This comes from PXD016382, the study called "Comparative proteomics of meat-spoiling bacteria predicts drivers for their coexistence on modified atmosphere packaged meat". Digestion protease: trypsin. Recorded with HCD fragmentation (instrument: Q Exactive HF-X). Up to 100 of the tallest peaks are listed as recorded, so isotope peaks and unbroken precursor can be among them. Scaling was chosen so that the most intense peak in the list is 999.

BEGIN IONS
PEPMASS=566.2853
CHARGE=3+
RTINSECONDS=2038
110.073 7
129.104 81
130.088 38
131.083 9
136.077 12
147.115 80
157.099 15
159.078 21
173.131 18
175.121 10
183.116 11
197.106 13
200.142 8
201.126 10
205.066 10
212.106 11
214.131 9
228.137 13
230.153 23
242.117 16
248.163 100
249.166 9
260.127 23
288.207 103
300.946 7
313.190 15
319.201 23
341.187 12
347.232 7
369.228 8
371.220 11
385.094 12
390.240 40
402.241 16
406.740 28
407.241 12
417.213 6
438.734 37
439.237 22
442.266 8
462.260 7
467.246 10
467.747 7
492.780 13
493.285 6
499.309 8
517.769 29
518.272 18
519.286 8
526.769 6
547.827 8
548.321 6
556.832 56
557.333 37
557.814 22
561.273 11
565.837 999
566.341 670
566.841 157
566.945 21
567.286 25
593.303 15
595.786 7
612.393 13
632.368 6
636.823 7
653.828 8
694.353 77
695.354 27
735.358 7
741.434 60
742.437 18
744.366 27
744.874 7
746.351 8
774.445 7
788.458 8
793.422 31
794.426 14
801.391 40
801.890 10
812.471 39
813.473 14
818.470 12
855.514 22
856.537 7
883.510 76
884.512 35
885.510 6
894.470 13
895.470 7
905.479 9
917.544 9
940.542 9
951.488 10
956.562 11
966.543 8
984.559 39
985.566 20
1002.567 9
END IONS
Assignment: GVAYVQEQHANMPPR
Confidence in the match: 90%
Other possibilities: none close
Molecular formula: C73H113N23O22S | Calculated monoisotopic mass: 1695.8151 Da | Mass error: +11.2 ppm | Intensity explained: 5% | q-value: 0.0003 | Measured neutral mass: 1695.834 Da | Order not fixed by the main ion series: G1-V2, V5-M12
Explained peaks: 129.104 = a2+, 157.099 = b2+, 228.137 = b3+, 136.077 = imm. Y, 175.121 = y1+, 369.228 = y3+, 200.142 = a3+, 653.828 = y11++, 735.358 = y12++, 595.786 = y10-NH3++, 110.073 = imm. H